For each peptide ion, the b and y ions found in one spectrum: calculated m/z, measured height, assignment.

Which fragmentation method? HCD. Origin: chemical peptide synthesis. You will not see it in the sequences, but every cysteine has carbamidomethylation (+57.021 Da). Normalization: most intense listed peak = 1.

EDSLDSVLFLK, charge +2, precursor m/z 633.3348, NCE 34
147.113 0.386 <y1>
245.077 0.261 <b2>
260.197 0.394 <y2>
332.109 0.180 <b3>
407.265 0.524 <y3>
520.349 0.347 <y4>
619.418 0.154 <y5>
706.450 0.542 <y6>
821.477 1.000 <y7>
934.561 0.141 <y8>
1021.593 0.332 <y9>
1136.620 0.031 <y10>

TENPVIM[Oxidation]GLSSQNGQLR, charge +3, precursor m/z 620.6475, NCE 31
175.119 0.654 <y1>
231.098 0.645 <b2>
288.203 0.117 <y2>
345.140 0.229 <b3>
416.262 0.074 <y3>
442.193 0.143 <b4>
445.228 0.073 <y8++>
473.283 0.232 <y4>
530.281 0.013 <y10++>
541.262 0.376 <b5>
587.326 0.387 <y5>
654.346 0.136 <b6>
660.340 0.092 <y12++>
709.875 0.050 <y13++>
715.385 0.272 <y6>
801.381 0.200 <b7>
802.417 0.480 <y7>
858.403 0.234 <b8>
889.449 1.000 <y8>
971.487 0.112 <b9>
1058.519 0.006 <b10>
1059.554 0.336 <y10>
1319.674 0.037 <y12>
1418.742 0.006 <y13>

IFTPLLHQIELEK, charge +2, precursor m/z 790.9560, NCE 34
147.113 0.463 <y1>
261.160 1.000 <b2>
276.155 0.225 <y2>
362.207 0.231 <b3>
380.216 0.036 <y6++>
389.239 0.222 <y3>
448.745 0.160 <y7++>
459.260 0.040 <b4>
505.287 0.136 <y8++>
518.282 0.152 <y4>
561.830 0.062 <y9++>
610.356 0.680 <y10++>
631.366 0.212 <y5>
660.880 0.231 <y11++>
685.428 0.034 <b6>
734.414 0.144 <y12++>
759.425 0.224 <y6>
896.484 0.764 <y7>
950.546 0.083 <b8>
1009.568 0.440 <y8>
1063.630 0.040 <b9>
1122.652 0.154 <y9>
1192.672 0.106 <b10>
1219.704 0.912 <y10>
1305.757 0.066 <b11>
1320.752 0.234 <y11>
1434.799 0.035 <b12>
1467.821 0.048 <y12>

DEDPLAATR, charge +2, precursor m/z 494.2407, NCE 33
175.119 0.285 <y1>
245.077 0.294 <b2>
276.167 0.042 <y2>
314.692 0.248 <y6++>
347.204 0.141 <y3>
360.104 0.089 <b3>
372.206 0.008 <y7++>
418.241 0.423 <y4>
457.157 0.021 <b4>
531.325 0.227 <y5>
628.378 1.000 <y6>
743.405 0.225 <y7>

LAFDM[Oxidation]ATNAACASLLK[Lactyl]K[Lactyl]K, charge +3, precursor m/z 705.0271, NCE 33
147.113 0.528 <y1>
185.128 0.211 <b2>
330.718 0.108 <y4++>
332.197 0.410 <b3>
347.229 0.795 <y2>
547.345 0.998 <y3>
660.429 1.000 <y4>
665.296 0.135 <b6>
773.513 0.254 <y5>
860.545 0.918 <y6>
880.387 0.212 <b8>
931.582 0.799 <y7>
951.424 0.397 <b9>
1022.461 0.172 <b10>

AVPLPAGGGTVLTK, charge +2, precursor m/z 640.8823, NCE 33
147.113 1.000 <y1>
171.113 0.057 <b2>
248.160 0.388 <y2>
381.250 0.055 <b4>
460.313 0.109 <y4>
549.340 0.161 <b6>
605.364 0.216 <y13++>
663.382 0.261 <b8>
1033.604 0.161 <b12>
1134.652 0.098 <b13>
1209.720 0.090 <y13>

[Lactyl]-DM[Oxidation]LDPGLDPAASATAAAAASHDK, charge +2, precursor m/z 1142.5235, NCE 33
147.113 0.200 <y1>
486.231 0.617 <y4>
557.268 0.843 <y5>
628.305 1.000 <y6>
699.342 0.945 <y7>
770.379 0.762 <y8>
841.416 0.396 <y9>

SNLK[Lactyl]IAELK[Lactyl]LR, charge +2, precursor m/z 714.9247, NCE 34
175.119 0.198 <y1>
202.082 0.419 <b2>
288.203 0.088 <y2>
315.166 0.244 <b3>
488.319 0.115 <y3>
515.282 0.139 <b4>
601.403 0.156 <y4>
628.366 0.022 <b5>
730.446 0.192 <y5>
801.483 0.944 <y6>
914.567 1.000 <y7>
1114.683 0.383 <y8>
1227.767 0.084 <y9>

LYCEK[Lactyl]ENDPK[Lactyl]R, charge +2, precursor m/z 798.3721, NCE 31
175.119 0.627 <y1>
277.155 0.122 <b2>
375.235 0.031 <y2>
472.288 1.000 <y3>
515.762 0.025 <y7++>
580.283 0.131 <y8++>
587.315 0.174 <y4>
701.358 0.154 <y5>
766.344 0.009 <b5>
830.400 0.527 <y6>
1030.516 0.459 <y7>
1159.559 0.093 <y8>

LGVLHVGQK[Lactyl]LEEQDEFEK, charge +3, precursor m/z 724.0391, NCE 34
147.113 0.227 <y1>
171.113 0.142 <b2>
270.181 0.139 <b3>
276.155 0.167 <y2>
383.265 0.025 <b4>
423.224 0.372 <y3>
502.798 0.331 <b9++>
520.324 0.245 <b5>
552.266 0.263 <y4>
559.340 0.034 <b10++>
619.393 0.395 <b6>
623.861 0.017 <b11++>
667.293 0.348 <y5>
676.414 0.111 <b7>
795.352 0.276 <y6>
804.473 0.521 <b8>
894.426 0.073 <y14++>
924.395 0.648 <y7>
950.968 0.048 <y15++>
1000.502 0.036 <y16++>
1004.589 0.697 <b9>
1029.013 0.114 <y17++>
1053.437 1.000 <y8>
1117.673 0.135 <b10>
1166.521 0.425 <y9>
1246.715 0.068 <b11>
1366.637 0.079 <y10>
1375.758 0.029 <b12>
1551.717 0.111 <y12>
1650.786 0.037 <y13>